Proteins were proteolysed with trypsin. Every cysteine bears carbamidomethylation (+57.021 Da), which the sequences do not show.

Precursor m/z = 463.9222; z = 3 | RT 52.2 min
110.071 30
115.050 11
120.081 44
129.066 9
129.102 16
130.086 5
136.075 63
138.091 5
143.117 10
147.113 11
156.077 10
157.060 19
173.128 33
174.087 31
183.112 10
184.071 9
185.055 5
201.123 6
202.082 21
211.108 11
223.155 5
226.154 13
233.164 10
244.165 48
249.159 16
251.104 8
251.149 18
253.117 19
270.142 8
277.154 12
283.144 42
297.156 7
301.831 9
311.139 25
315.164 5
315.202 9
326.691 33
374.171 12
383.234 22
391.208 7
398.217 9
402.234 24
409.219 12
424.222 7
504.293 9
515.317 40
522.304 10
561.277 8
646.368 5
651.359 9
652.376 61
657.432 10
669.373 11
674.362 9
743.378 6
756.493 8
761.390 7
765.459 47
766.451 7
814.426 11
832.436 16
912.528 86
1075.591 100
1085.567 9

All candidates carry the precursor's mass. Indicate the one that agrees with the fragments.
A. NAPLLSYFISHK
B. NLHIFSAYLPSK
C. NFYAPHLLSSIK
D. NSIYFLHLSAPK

The answer is NSIYFLHLSAPK, option D. Matched b and y ions by option: 2 for A, 1 for B, 1 for C and 13 for D.

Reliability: 0.99
Ions assigned: immonium H = 110.071, immonium F = 120.081, y1-H2O = 129.102, y1-NH3 = 130.086, immonium Y = 136.075, y1 = 147.113, internal SI-CO = 173.128, a2 = 174.087, internal SI-H2O = 183.112, b2-H2O = 184.071, b2-NH3 = 185.055, internal SI = 201.123, b2 = 202.082, internal LH-CO = 223.155, y2-H2O = 226.154, y2 = 244.165, y5-H2O 2+ = 249.159, internal LH = 251.149, internal IY = 277.154, internal YF-CO = 283.144, b3-H2O = 297.156, internal YF = 311.139, b3 = 315.164, y3 = 315.202, y6 2+ = 326.691, y7 2+ = 383.234, internal FLH = 398.217, y4 = 402.234, internal HLSA = 409.219, internal IYF = 424.222, y5 = 515.317, internal YFLH = 561.277, y6 = 652.376, y7 = 765.459, y8 = 912.528, y9 = 1075.591